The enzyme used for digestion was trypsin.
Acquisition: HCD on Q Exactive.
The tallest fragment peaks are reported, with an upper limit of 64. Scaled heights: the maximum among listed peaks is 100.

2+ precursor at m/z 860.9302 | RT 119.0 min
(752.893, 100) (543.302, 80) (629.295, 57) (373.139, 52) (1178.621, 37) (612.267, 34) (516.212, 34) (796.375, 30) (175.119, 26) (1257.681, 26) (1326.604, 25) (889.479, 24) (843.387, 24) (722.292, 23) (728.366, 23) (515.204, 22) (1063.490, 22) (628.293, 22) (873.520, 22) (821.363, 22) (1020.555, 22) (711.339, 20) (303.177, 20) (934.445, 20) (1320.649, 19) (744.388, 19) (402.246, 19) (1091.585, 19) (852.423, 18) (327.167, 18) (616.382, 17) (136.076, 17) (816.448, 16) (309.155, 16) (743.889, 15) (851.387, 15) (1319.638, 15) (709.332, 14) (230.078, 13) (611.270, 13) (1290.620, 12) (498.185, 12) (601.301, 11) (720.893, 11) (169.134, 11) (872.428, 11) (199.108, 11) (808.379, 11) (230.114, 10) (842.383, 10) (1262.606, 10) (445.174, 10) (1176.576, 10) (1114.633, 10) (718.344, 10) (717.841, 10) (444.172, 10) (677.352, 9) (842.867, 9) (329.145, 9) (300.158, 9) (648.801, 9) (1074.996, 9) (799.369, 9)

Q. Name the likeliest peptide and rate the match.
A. DTPTQSAM[+15.9949]GSITLVQR, confident, 99%

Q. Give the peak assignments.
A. y1 (175.12), y2 (303.18), y3 (402.25), y5 (616.38), y8 (873.52), y9 (1020.56), y10 (1091.59), y11 (1178.62), y14^2+ (752.89), b13 (1319.64), y14-CH4SO^2+ (720.89), y14-H2O^2+ (743.89), y14-NH3^2+ (744.39), b6-H2O (612.27), p-NH3^2+ (852.42), internal TPT (300.16), internal PTQ-H2O (309.16), internal PTQ (327.17), b13 M+1 (1320.65)

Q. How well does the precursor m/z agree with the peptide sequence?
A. A theoretical m/z of 860.9304 puts the error at -0.2 ppm.

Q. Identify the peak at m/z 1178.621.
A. m/z 1178.621 is identified as y11, representing the last 11 residues (SAMGSITLVQR), charge 1+.

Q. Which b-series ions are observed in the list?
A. b13.

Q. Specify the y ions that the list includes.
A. y1, y2, y3, y5, y8, y9, y10, y11 and y14.